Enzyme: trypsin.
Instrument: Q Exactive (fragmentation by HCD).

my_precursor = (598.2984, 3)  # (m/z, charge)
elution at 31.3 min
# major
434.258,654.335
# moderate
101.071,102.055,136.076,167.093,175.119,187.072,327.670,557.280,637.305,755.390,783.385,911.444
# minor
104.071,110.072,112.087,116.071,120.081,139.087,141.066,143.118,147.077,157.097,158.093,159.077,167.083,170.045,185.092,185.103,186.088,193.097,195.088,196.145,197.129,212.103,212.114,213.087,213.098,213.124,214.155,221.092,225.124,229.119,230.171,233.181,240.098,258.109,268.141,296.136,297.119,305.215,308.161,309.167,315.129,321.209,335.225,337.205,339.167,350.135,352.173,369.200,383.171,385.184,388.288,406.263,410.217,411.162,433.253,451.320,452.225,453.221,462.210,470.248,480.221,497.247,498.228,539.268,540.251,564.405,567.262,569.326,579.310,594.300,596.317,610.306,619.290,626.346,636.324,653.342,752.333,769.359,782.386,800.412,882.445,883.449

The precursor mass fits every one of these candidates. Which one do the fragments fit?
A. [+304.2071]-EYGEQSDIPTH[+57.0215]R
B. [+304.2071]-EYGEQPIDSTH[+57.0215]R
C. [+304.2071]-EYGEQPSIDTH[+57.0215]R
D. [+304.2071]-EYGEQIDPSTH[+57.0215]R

(D)
The number of matched b and y ions is 9 for A, 10 for B, 9 for C and 12 for D.

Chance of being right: 0.90
Assignments:
y1 175.119
y2 369.200
y2^2+ 185.103
y3 470.248
y4 557.280
y5^2+ 327.670
y6 769.359
y6^2+ 385.184
y7 882.445
b1 434.258
b4 783.385
b5 911.444
y1-17 158.093
y2-17 352.173
y3-17 453.221
y4-18 539.268
y4-17 540.251
y5-17 637.305
y6-17 752.333
y8-17^2+ 497.247
b2-18 579.310
a1 406.263
a2 569.326
a3 626.346
a4 755.390
a5 883.449
int. PS-28 157.097
int. GE-28 159.077
int. PS-18 167.083
int. PS 185.092
int. GE 187.072
int. YG-28 193.097
int. DP 213.087
int. YG 221.092
int. ID 229.119
int. EQ-18 240.098
int. EQ 258.109
int. TH[+57.0215]-28 268.141
int. TH[+57.0215] 296.136
int. GEQ-18 297.119
int. GEQ 315.129
int. YGE 350.135
int. STH[+57.0215] 383.171
int. PSTH[+57.0215] 480.221
imm Q 101.071
imm E 102.055
imm H 110.072
imm R-17 112.087
imm Y 136.076
intact tag 305.215